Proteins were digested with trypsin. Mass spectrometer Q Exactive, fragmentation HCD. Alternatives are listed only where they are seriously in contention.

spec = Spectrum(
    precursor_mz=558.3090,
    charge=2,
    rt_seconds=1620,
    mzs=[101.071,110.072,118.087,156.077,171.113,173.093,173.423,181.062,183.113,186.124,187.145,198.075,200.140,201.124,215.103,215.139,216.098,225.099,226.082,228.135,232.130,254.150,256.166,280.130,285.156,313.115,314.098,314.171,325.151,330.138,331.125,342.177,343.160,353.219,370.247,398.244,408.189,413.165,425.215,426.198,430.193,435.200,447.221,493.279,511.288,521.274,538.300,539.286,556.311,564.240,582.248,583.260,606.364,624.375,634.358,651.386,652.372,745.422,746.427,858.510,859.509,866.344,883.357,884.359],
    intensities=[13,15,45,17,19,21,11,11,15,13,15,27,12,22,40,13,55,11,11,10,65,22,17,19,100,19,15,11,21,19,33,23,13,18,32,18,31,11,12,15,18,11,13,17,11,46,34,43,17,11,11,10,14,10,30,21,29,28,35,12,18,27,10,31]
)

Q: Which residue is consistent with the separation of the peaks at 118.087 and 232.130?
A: The separation is 114.043, consistent with asparagine (N) at residue mass 114.043.

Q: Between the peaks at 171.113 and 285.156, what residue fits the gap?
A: The two peaks differ by 114.043; this matches asparagine (N), residue mass 114.043.

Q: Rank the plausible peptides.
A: LGNLGTISQNV, probability 99%

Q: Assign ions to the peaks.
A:
| m/z | ion |
|---|---|
| 101.071 | immonium Q |
| 118.087 | y1 |
| 171.113 | b2 |
| 215.103 | y2-NH3 |
| 232.130 | y2 |
| 285.156 | b3 |
| 342.177 | y3-H2O |
| 343.160 | y3-NH3 |
| 370.247 | a4 |
| 398.244 | b4 |
| 430.193 | y4-NH3 |
| 447.221 | y4 |
| 538.300 | b6-H2O |
| 539.286 | b6-NH3 |
| 556.311 | b6 |
| 651.386 | b7-H2O |
| 652.372 | b7-NH3 |

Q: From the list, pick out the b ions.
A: b2, b3, b4 and b6.